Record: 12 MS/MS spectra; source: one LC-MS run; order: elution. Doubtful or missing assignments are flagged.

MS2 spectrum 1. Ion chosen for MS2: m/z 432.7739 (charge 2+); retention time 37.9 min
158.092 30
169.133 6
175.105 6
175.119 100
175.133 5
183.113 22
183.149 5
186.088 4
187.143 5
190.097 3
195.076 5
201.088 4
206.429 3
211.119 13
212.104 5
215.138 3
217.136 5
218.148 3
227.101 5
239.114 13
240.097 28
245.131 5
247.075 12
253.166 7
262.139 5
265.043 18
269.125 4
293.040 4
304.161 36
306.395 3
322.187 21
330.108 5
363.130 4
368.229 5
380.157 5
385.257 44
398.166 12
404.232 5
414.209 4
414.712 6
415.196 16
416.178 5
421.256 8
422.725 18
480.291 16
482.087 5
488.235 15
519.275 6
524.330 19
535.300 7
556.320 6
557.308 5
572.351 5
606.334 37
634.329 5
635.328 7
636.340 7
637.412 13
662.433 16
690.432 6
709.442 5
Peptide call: no peptide assigned
Observed mass: 863.533 Da

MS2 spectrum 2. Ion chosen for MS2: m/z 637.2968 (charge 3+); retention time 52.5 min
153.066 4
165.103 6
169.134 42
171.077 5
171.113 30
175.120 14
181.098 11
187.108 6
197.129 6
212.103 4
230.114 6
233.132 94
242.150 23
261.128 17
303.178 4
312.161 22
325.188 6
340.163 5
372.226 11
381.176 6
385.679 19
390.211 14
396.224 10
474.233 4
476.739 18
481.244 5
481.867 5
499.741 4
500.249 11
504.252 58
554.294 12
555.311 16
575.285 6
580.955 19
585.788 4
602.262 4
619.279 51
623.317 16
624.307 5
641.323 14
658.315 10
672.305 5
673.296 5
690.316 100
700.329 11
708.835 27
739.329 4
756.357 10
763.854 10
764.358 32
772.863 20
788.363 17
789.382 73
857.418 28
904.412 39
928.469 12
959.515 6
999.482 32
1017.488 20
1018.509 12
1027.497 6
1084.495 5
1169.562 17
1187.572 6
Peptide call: no confident match
Observed mass: 1908.869 Da

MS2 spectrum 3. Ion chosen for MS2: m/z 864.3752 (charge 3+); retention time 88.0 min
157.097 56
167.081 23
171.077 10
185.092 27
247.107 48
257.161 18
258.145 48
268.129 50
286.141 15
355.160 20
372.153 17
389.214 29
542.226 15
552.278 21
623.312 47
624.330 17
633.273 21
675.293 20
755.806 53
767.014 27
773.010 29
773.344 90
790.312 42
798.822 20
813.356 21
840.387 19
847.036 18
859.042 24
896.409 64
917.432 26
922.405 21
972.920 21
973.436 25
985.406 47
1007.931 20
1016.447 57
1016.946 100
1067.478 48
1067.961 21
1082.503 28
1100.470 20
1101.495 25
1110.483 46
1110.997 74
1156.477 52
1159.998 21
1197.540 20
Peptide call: unidentified
Observed mass: 2590.104 Da

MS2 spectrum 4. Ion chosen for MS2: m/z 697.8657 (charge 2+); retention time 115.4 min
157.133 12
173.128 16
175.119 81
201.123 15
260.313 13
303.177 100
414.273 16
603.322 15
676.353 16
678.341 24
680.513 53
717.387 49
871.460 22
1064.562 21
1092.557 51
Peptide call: unidentified
Observed mass: 1393.717 Da

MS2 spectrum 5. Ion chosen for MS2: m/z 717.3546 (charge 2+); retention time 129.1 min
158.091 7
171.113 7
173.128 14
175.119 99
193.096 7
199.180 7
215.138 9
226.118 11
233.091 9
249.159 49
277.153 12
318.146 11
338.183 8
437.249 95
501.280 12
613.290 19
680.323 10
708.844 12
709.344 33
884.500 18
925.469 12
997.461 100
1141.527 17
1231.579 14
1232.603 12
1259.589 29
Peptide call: no peptide assigned
Observed mass: 1432.695 Da

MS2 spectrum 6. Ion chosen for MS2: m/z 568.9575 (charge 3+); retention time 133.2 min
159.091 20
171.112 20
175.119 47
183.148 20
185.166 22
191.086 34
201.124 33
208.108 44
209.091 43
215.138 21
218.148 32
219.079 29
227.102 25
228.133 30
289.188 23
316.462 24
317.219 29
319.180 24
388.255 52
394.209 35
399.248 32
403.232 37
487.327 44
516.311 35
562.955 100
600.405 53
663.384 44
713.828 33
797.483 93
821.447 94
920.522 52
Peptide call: no peptide assigned
Observed mass: 1703.851 Da

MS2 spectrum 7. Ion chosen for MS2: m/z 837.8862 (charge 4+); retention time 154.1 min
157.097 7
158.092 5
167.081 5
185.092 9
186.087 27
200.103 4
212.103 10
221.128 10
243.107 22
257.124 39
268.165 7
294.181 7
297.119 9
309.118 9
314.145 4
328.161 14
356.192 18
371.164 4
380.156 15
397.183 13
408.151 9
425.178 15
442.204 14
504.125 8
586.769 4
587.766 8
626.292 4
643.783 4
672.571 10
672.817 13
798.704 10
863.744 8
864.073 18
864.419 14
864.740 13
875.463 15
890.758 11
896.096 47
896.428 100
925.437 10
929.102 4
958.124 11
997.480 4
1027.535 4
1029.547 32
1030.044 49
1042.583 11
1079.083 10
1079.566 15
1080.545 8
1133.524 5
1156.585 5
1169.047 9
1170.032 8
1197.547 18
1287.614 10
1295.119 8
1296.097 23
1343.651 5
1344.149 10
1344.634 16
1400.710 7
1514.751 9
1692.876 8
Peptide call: unknown
Observed mass: 3347.516 Da

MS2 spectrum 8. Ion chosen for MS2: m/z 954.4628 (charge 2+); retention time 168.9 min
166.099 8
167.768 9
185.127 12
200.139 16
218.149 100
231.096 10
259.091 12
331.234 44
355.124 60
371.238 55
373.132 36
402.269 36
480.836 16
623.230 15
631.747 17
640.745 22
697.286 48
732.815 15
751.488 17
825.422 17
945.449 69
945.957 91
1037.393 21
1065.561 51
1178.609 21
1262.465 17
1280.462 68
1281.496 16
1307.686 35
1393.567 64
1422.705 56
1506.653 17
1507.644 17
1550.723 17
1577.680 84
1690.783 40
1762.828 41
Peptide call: no peptide assigned
Observed mass: 1906.911 Da

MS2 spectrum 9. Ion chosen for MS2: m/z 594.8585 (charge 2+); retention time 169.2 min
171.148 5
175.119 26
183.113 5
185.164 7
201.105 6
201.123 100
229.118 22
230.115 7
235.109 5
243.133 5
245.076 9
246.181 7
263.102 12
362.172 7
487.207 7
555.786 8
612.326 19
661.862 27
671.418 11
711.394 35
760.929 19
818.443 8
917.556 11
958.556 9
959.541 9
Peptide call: not identified
Observed mass: 1187.702 Da

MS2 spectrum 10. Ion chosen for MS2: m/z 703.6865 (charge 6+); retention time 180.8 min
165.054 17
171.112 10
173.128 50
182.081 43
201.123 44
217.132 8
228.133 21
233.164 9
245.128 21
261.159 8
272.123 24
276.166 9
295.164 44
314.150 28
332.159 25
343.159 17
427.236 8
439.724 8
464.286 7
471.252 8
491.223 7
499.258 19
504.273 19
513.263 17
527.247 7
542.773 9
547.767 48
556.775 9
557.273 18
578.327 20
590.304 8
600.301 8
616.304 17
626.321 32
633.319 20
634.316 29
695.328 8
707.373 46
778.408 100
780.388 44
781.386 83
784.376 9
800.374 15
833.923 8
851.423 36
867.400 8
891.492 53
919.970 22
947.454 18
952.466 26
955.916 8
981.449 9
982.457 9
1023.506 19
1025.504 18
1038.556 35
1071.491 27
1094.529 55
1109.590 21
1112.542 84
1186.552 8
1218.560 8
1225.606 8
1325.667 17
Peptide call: no reliable match
Observed mass: 4216.075 Da
Seems to contain ions of: INDKYFPFSIY, charge 2, m/z 703.85; its peaks: y1+ 182.081, b2+ 228.133, y2+ 295.164, b3+ 343.159, y5+ 626.321, b5+ 634.316, b6+ 781.386, b8+ 1025.504, b9+ 1112.542

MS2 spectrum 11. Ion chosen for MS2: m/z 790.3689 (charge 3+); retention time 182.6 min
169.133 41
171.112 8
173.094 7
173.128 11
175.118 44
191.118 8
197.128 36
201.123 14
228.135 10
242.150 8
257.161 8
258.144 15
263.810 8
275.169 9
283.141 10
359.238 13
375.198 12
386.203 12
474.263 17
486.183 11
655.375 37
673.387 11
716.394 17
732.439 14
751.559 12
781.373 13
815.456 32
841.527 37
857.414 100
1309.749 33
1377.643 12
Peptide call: unassigned
Observed mass: 2368.085 Da

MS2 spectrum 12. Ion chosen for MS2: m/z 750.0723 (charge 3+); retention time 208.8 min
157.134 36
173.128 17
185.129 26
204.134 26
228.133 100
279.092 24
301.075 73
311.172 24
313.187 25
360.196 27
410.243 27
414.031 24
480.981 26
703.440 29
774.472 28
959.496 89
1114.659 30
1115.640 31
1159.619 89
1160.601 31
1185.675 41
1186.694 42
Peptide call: unknown
Observed mass: 2247.195 Da

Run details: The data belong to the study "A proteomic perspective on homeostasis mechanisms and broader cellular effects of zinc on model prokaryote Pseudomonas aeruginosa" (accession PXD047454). organism=Pseudomonas aeruginosa PAO1. Experimental condition: material: cells; medium: M9 minimal medium; time: 16 h (mid-log phase). The proteins had been digested by trypsin. Data acquired on Q Exactive.